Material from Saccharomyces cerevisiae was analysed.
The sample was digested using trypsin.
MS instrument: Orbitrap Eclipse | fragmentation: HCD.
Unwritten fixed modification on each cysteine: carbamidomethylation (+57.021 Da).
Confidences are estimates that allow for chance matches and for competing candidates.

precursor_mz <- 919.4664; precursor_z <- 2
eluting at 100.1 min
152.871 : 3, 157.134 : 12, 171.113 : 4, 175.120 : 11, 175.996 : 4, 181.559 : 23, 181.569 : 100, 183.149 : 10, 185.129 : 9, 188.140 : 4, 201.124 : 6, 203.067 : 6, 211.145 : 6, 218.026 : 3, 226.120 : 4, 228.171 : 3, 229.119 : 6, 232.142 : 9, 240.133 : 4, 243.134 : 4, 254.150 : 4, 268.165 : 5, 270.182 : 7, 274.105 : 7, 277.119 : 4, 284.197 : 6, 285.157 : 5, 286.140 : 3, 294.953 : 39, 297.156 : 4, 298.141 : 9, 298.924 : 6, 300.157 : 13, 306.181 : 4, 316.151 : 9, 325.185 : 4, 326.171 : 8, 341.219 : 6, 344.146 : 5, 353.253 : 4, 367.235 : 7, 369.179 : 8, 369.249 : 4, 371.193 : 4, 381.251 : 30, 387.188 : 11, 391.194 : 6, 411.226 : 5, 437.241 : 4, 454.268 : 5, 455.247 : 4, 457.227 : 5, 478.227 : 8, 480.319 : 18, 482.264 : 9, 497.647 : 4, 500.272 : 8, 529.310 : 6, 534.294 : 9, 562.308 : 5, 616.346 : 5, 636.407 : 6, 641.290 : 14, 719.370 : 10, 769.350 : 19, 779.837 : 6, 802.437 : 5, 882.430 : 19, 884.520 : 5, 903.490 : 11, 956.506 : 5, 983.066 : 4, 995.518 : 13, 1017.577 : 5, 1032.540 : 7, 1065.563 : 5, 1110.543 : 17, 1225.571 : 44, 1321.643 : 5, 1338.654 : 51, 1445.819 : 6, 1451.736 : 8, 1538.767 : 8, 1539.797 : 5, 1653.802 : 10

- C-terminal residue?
  The residue is arginine (R).

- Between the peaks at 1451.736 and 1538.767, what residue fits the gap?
  A gap of 87.031 fits serine (S), residue mass 87.032.

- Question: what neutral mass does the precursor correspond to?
  It is 1836.918 Da, since (m/z − 1.00728) × 2 gives that value.

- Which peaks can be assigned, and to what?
  175.120 [y1 +R], 391.194 [y3 +SE], 478.227 [y4 +S], 641.290 [y5 +Y], 769.350 [y6 +Q], 882.430 [y7 +L], 995.518 [y8 +L], 1110.543 [y9 +D], 1225.571 [y10 +D], 1338.654 [y11 +L], 1451.736 [y12 +L], 1538.767 [y13 +S], 1653.802 [y14 +D], 185.129 [b2 +AL], 300.157 [b3 +D], 387.188 [b4 +S], 500.272 [b5 +L], 369.179 [b4-18], 482.264 [b5-18], 157.134 [a2], 298.141 [int(LDS-18)], 316.151 [int(LDS)], 344.146 [int(LDD)], 457.227 [int(LLDD)]

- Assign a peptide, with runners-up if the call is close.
  ALDSLLDDLLQYSSER
Confidence: high, 99%
Other possibilities: none in contention

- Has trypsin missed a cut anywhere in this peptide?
  No, none.

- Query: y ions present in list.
  y1, y3, y4, y5, y6, y7, y8, y9, y10, y11, y12, y13 and y14.

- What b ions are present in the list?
  b2, b3, b4 and b5.

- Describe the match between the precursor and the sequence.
  The calculated m/z equals 919.4625; accordingly, the error equals +4.2 ppm.